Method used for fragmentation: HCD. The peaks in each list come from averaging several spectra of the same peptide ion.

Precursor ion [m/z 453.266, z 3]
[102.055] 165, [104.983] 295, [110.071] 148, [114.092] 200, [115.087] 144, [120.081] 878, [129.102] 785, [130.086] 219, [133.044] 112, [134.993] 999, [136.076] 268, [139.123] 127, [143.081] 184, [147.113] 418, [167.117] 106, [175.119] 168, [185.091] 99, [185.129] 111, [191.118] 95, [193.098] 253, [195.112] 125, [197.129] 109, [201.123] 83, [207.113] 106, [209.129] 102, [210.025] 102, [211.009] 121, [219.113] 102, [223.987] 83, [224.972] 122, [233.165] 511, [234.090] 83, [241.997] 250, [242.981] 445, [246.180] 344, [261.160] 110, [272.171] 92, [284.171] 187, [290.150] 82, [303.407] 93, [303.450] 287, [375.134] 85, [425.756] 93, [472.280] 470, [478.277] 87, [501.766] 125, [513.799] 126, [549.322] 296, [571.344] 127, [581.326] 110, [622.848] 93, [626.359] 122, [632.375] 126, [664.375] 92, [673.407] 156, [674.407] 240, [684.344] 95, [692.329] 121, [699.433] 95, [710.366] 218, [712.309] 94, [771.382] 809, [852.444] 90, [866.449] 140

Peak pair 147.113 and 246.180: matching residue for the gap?
They sit 99.067 apart, and that matches valine (V) (residue mass 99.068).

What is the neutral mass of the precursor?
Taking the proton mass 1.00728 off the m/z and then multiplying by 3 gives 1356.776 Da.

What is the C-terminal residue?
Lysine [K].

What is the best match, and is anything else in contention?
LFAAAGQKVPEVK (0.99)

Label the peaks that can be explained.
{"immonium F": 120.08, "y1-H2O": 129.10, "a2": 233.17, "y4": 472.28, "y1": 147.11, "y2": 246.18, "y11²⁺": 549.32, "y1-NH3": 130.09, "immonium E": 102.06, "y5": 571.34, "y10²⁺": 513.80, "b2": 261.16, "y6": 699.43, "y12²⁺": 622.85, "y9²⁺": 478.28, "int(FAA)": 290.15}

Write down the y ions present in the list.
y1, y2, y4, y5, y6, y9, y10, y11 and y12.

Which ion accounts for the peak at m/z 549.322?
For m/z 549.322, the assignment is y11²⁺: the last 11 residues (AAAGQKVPEVK), charge 2+.